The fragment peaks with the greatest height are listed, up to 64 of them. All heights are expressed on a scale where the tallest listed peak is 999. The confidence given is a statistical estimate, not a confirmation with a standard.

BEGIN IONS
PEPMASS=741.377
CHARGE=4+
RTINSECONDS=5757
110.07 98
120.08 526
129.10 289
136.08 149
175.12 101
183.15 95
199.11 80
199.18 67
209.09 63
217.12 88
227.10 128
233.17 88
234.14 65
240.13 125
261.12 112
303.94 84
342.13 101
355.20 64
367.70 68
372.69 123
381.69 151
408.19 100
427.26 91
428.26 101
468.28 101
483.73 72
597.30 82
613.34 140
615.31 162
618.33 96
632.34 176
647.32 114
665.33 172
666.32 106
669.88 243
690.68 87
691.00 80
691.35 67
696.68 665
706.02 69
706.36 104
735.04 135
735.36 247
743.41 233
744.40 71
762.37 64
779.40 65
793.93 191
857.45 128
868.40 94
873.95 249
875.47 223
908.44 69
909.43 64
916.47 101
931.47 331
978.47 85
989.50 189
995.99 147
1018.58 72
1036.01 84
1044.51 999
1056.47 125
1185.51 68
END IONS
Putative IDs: {"EKPYFPIPEDC[Carbamidomethyl]TFIQNVPLEDRVR": "99%"}
Modifications: carbamidomethylation on C11; Elemental formula: C134H204N34O40S; Monoisotopic mass: 2961.4695 Da; Backbone bonds with an ion: 12 of 23; From protein: Heterogeneous nuclear ribonucleoprotein U (Hnrnpu, Q8VEK3); Protein positions: 439-462; Measured neutral mass: 2961.479 Da
Identified fragments:
ion	m/z
imm. F	120.08
imm. Y	136.08
y1	175.12
internal PE-CO	199.11
internal PE-H2O	209.09
internal PE	227.10
b2-H2O	240.13
internal PY	261.12
internal PED	342.13
b3	355.20
b6-H2O²⁺	372.69
b6²⁺	381.69
internal PYF	408.19
y10²⁺	613.34
internal PYFPI	618.33
b5-H2O	647.32
b5	665.33
y11²⁺	669.88
y17³⁺	696.68
y12²⁺	743.41
y13²⁺	793.93
b7-H2O	857.45
y14²⁺	873.95
b7	875.47
y15²⁺	931.47
y16²⁺	995.99
y17-NH3²⁺	1036.01
y17²⁺	1044.51

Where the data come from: organism=Mus musculus. Conditions of this sample: genotype: wild type; health: healthy. Digestion protease: trypsin. The fragmentation method was HCD, and the measurements were made on Q Exactive HF-X.